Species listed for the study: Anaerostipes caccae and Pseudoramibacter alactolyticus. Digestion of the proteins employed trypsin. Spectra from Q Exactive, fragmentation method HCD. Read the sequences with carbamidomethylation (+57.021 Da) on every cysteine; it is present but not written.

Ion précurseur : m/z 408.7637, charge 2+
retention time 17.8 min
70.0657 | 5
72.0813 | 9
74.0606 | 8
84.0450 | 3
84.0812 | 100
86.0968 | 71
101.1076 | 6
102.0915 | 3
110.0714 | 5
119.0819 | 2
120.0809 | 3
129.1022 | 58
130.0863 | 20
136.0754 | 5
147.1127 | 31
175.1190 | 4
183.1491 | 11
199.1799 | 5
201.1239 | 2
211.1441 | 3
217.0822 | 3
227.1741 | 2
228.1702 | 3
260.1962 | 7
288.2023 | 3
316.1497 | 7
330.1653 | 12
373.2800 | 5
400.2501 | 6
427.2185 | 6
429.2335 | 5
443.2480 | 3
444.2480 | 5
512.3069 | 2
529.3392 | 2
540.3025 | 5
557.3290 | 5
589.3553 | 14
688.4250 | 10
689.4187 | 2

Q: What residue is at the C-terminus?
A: K (lysine).

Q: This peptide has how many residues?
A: Residues: 7.

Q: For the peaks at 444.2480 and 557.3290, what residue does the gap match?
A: Delta = 113.0810; match: leucine or isoleucine (L/I) (residue mass 113.0841).

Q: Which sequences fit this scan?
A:
  KVTDLLK (prob. 99%)

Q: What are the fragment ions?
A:
y1 +K 147.1127
y2 +L 260.1962
y3 +L 373.2800
y5 +TD 589.3553
y6 +V 688.4250
b2 +KV 228.1702
b4 +TD 444.2480
b5 +L 557.3290
y1-H2O 129.1022
y1-NH3 130.0863
b2-NH3 211.1441
b4-NH3 427.2185
b5-NH3 540.3025
a1 101.1076
p-NH3++ 400.2501
int. LL-CO 199.1799
int. VT 201.1239
int. TD 217.0822
int. LL 227.1741
int. VTD 316.1497
int. TDL 330.1653
int. VTDL 429.2335
int. TDLL 443.2480
Imm-V 72.0813
Imm-T 74.0606
Imm-K-NH3 84.0812
Imm-L/I 86.0968